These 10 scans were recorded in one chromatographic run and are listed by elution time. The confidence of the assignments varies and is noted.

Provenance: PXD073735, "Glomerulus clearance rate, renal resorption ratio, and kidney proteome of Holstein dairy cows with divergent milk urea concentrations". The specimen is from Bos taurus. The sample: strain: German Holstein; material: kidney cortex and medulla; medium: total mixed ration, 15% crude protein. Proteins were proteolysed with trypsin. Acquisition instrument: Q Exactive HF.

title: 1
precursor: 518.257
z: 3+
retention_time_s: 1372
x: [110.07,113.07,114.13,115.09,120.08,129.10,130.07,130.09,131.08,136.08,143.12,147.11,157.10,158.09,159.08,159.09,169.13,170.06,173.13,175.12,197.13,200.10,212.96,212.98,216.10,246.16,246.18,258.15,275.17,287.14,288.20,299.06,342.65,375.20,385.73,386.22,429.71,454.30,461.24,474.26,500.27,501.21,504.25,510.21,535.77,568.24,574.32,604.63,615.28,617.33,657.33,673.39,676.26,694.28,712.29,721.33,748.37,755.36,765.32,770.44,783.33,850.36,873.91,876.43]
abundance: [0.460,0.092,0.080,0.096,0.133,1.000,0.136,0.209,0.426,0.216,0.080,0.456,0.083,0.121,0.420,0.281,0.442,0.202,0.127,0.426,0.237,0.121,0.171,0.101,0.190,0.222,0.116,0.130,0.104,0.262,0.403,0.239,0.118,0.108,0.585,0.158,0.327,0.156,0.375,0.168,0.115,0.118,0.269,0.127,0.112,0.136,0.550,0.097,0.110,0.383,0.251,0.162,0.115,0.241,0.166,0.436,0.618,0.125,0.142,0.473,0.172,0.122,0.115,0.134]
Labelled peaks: 110.07 immonium H, 129.10 y1-H2O, 130.09 y1-NH3, 147.11 y1, 216.10 AGS internal, 258.15 y2-NH3, 275.17 y2, 287.14 AGSA internal, 385.73 y7++, 461.24 y4, 568.24 b5, 574.32 y5, 673.39 y6, 694.28 b7-H2O, 712.29 b7, 765.32 b8-H2O, 770.44 y7, 783.33 b8
Top candidate: EHTEAGSAPVLGEQK - 0.99
Modified residues: none; Protein match: Sodium/glucose cotransporter 2 (SLC5A2, Q6XUI1); Neutral mass: 1551.749 Da; Order not fixed by the main ion series: E1-A5, G6-S7, G12-E13

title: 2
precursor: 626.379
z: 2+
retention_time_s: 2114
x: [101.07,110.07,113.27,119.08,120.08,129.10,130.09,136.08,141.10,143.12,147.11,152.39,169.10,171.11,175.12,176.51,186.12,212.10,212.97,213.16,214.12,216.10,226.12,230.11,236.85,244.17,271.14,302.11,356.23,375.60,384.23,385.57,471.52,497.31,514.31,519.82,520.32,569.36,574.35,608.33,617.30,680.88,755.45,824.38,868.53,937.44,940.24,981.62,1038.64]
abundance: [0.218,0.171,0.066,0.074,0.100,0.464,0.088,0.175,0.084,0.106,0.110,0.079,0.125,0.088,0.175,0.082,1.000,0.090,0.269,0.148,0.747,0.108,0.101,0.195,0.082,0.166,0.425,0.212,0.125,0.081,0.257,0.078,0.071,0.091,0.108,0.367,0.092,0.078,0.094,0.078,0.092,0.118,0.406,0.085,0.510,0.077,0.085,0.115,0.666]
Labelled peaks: 101.07 immonium Q, 129.10 y1-H2O, 130.09 y1-NH3, 143.12 GL-CO internal, 147.11 y1, 171.11 GL internal, 186.12 a2, 214.12 b2, 244.17 y2, 271.14 b3, 356.23 a4, 384.23 b4, 497.31 b5, 514.31 y4, 519.82 y9++, 569.36 y10++, 755.45 y6, 868.53 y7, 981.62 y8, 1038.64 y9
Top candidate: NVGLIQLNRPK - 0.99
Modified residues: none; Neutral mass: 1250.743 Da; Order not fixed by the main ion series: Q6-L7, N8-R9

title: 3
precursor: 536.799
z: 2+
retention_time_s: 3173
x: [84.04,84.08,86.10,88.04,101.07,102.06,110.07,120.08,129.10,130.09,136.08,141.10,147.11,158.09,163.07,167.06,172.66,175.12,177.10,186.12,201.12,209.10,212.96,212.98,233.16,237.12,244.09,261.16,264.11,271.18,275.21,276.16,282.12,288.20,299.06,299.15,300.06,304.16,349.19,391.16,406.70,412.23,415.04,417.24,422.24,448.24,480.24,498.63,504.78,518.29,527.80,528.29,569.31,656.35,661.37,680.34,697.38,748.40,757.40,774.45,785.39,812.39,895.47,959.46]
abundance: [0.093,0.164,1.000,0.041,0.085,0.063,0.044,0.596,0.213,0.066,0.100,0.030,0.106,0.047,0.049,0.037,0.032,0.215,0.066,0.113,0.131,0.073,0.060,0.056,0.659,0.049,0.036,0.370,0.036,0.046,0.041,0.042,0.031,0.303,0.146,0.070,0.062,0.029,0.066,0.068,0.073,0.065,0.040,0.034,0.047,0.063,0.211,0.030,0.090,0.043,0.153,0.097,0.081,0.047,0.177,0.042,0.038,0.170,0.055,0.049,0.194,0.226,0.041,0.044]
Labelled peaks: 84.04 immonium E-H2O, 86.10 immonium L/I, 102.06 immonium E, 120.08 immonium F, 158.09 y1-NH3, 175.12 y1, 271.18 y2-NH3, 282.12 b2-NH3, 288.20 y2, 299.15 b2, 412.23 b3, 417.24 y3, 527.80 precursor-H2O++, 528.29 precursor-NH3++, 656.35 b5, 661.37 y5, 757.40 a6, 774.45 y6, 785.39 b6
Top candidate: (fo)-NRIPFELR - 0.75 / other - 0.25
Neutral mass: 1071.583 Da

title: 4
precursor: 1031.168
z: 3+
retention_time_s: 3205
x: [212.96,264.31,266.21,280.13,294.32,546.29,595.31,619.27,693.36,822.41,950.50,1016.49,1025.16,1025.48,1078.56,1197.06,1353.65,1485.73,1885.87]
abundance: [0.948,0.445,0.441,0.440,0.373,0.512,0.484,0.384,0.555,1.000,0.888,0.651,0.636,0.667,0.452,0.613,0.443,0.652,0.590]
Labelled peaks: 693.36 y6, 822.41 y7, 950.50 y8, 1025.16 precursor-NH3+++, 1078.56 y9
Top candidate: TALQREPGSGFSFEFTEQQKEFQATAR picked at isotope +1 - 0.55 / other - 0.45
Neutral mass: 3090.482 Da (M+1 peak)

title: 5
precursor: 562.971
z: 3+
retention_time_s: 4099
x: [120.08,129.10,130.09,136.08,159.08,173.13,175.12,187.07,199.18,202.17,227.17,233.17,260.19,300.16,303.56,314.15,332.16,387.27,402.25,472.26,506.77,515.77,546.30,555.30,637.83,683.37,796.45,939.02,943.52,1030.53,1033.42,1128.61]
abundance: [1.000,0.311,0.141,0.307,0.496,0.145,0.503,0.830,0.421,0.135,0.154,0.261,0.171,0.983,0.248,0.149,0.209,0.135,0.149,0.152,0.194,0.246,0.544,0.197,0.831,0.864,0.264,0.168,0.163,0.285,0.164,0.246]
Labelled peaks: 120.08 immonium F, 159.08 a2, 175.12 y1, 187.07 b2, 199.18 LL-CO internal, 227.17 LL internal, 300.16 b3, 314.15 FPS-H2O internal, 332.16 FPS internal, 472.26 y7++, 506.77 y8-H2O++, 515.77 y8++, 546.30 y4, 555.30 y9-H2O++, 637.83 y10++, 683.37 y5, 796.45 y6, 943.52 y7, 1030.53 y8
Top candidate: DALLFPSFIHSQK(fo)R - 0.65 / DALLFPSFIHS(fo)QKR - 0.25
The peaks do not settle the modification site.
Protein match: Catalase (CAT, P00432); Neutral mass: 1685.891 Da

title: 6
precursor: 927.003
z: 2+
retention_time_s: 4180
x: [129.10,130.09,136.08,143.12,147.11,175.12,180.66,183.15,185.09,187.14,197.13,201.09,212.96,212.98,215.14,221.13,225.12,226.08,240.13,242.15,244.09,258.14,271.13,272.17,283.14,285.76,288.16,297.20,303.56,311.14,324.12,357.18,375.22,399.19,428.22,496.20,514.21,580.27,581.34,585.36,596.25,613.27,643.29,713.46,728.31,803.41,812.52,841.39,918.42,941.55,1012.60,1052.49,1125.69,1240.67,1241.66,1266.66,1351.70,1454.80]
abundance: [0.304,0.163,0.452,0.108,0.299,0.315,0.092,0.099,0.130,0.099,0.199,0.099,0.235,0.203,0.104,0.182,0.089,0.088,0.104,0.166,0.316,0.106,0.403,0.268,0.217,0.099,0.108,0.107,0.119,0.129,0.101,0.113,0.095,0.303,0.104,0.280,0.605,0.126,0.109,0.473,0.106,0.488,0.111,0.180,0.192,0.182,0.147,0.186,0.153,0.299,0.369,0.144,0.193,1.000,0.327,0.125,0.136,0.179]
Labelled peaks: 129.10 y1-H2O, 130.09 y1-NH3, 147.11 y1, 201.09 AE internal, 242.15 LQ internal, 244.09 QD internal, 258.14 y2-H2O, 271.13 b2, 357.18 LQD internal, 375.22 y3, 399.19 b3, 496.20 b4-H2O, 514.21 b4, 585.36 y5, 596.25 b5-NH3, 613.27 b5, 713.46 y6, 728.31 b6, 812.52 y7, 841.39 b7, 941.55 y8, 1012.60 y9, 1125.69 y10, 1454.80 y13
Top candidate: (fo)-ELQDVDLAEVKPLVEK - 0.90
Modified residues: formylation on the N-terminus; Protein match: Protein NDRG1 (NDRG1, Q3SYX0); Neutral mass: 1851.991 Da; Order not fixed by the main ion series: E1-L2, P12-L13, V14-E15

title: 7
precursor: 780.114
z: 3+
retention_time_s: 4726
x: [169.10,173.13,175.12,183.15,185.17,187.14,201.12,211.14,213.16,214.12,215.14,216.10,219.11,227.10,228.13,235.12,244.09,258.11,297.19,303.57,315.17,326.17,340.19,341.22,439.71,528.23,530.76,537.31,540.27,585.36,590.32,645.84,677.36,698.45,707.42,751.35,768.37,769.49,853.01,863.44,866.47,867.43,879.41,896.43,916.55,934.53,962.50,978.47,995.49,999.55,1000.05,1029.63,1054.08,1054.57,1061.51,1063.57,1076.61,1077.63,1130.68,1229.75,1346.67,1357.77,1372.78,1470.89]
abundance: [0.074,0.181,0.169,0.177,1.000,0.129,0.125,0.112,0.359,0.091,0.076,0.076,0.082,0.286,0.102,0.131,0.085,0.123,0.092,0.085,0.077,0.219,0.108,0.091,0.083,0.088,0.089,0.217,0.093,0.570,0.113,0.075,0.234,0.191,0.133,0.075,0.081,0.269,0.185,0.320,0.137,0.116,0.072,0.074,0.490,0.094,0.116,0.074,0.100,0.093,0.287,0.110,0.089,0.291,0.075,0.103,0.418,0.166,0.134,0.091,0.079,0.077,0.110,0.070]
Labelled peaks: 173.13 VT-CO internal, 183.15 LP-CO internal, 185.17 a2, 187.14 TI-CO internal, 201.12 VT internal, 211.14 LP internal, 213.16 b2, 215.14 TI internal, 219.11 FA internal, 227.10 PE internal, 228.13 VQ internal, 235.12 PH internal, 258.11 QE internal, 326.17 PEV internal, 340.19 LPE internal, 341.22 b3, 585.36 y5, 645.84 b11-H2O++, 698.45 y6, 769.49 y7, 853.01 y15++, 867.43 b7, 916.55 y8, 934.53 y16++, 962.50 b8-H2O, 1029.63 y9, 1054.08 y18-H2O++, 1054.57 y18-NH3++, 1130.68 y10, 1229.75 y11, 1470.89 y13
Top candidate: LVQEYPHLQVTIFALPEVIK picked at isotope +1 - 0.99
Modified residues: none; Protein match: Acetylserotonin O-methyltransferase-like (ASMTL, Q3SZB1); Neutral mass: 2337.320 Da (M+1 peak); Order not fixed by the main ion series: L1-V2, P6-H7, L8-Q9, P16-K20

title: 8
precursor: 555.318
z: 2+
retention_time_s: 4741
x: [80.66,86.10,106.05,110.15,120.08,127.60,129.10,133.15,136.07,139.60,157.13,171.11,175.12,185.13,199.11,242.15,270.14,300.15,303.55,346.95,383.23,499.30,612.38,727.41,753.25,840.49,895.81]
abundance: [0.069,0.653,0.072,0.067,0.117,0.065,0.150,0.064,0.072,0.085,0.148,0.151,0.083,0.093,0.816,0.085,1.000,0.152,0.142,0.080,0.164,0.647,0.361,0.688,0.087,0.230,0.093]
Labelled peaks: 86.10 immonium L/I, 157.13 AI-CO internal, 171.11 a2, 175.12 y1, 185.13 AI internal, 199.11 b2, 242.15 a3, 270.14 b3, 300.15 AID internal, 383.23 b4, 499.30 y5, 612.38 y6, 727.41 y7, 840.49 y8
Top candidate: (fo)-AVAIDLPGLGR - 0.85 / other - 0.15
Modified residues: formylation on the N-terminus; Protein match: Putative protein-lysine deacylase ABHD14B (ABHD14B, A7YY28); Neutral mass: 1108.621 Da; Order not fixed by the main ion series: A1-V2, P7-G10

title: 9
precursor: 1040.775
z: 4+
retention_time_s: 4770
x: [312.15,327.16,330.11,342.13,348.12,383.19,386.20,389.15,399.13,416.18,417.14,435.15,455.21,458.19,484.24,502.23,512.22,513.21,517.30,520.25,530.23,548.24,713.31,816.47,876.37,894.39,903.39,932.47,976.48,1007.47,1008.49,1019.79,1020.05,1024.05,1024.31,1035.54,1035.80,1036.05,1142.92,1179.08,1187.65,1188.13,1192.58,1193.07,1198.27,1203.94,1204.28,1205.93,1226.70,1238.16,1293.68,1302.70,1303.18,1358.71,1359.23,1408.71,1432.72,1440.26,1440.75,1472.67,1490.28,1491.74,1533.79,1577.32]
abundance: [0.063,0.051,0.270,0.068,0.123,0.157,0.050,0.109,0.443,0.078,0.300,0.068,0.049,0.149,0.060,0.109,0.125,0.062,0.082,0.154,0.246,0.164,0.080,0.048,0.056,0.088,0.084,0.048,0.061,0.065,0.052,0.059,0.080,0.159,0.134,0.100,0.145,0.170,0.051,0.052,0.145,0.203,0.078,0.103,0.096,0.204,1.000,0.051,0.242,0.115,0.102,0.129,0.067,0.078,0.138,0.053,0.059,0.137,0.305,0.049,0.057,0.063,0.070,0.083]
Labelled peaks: 312.15 PDV internal, 327.16 QTP internal, 330.11 b3-H2O, 348.12 b3, 386.20 y3-H2O, 417.14 b4-H2O, 435.15 b4, 458.19 PSSAD internal, 484.24 b5-CH4SO, 517.30 y4, 520.25 a5, 530.23 b5-H2O, 548.24 b5, 816.47 y7, 1187.65 y21++, 1203.94 y33+++, 1204.28 y33+++ isotope, 1226.70 y11, 1238.16 y22++, 1293.68 y23-NH3++, 1358.71 y24++, 1440.26 y25++, 1440.75 y25++ isotope
Top candidate: EAM(ox)SLPSSADSSVYLQTPLHMAIAYNHPDVVSVILEQK picked at isotope +3 - 0.60 / EAM(ox)SLPSSADSSVYLQTPLHMAIAYN(deam)HPDVVSVILEQK picked at isotope +2 - 0.20 / EAM(ox)SLPSSADSSVYLQ(deam)TPLHMAIAYNHPDVVSVILEQK picked at isotope +2 - 0.10
A deamidated peptide is hard to tell from a heavier isotope of the unmodified one.
Protein match: Rabankyrin-5 (ANKFY1, A0A3Q1MD15); Neutral mass: 4159.071 Da (M+3 peak)

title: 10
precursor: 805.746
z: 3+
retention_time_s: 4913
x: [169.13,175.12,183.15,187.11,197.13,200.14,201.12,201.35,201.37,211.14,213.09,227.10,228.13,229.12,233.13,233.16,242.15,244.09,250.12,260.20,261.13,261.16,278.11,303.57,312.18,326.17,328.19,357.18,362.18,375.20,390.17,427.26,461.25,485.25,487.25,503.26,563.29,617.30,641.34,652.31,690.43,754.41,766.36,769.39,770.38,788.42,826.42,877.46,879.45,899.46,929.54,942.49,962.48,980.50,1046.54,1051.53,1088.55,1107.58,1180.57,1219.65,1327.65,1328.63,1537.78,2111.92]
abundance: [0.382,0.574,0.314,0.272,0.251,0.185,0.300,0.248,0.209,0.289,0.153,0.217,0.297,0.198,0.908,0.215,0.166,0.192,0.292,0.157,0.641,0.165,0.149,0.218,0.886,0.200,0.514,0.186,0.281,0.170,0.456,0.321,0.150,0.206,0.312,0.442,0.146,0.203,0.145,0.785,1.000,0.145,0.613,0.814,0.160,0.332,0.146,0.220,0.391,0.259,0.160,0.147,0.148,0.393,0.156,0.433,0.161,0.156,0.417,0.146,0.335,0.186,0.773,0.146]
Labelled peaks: 175.12 y1, 183.15 LP-CO internal, 197.13 b2-CH4SO, 200.14 NI-CO internal, 211.14 LP internal, 228.13 NI internal, 233.13 a2, 244.09 EN internal, 261.13 b2, 312.18 y2, 326.17 b3-CH4SO, 357.18 LEN internal, 375.20 NIF internal, 390.17 b3, 487.25 PLFE internal, 617.30 b5, 652.31 y5, 766.36 y6, 769.39 y13++, 877.46 b7, 879.45 y7, 899.46 y15++, 962.48 y8-H2O, 980.50 y8, 1051.53 y9, 1180.57 y10, 1327.65 y11, 1537.78 y13
Top candidate: M(ox)LENIFLPLFEATINPQDHR picked at isotope +1 - 0.99
Modified residues: oxidation on M1; Protein match: AMP deaminase (AMPD3, E1BA23); Neutral mass: 2414.216 Da (M+1 peak); Order not fixed by the main ion series: M1-L2, N4-I5, F6-L7, P8-L9, P16-D18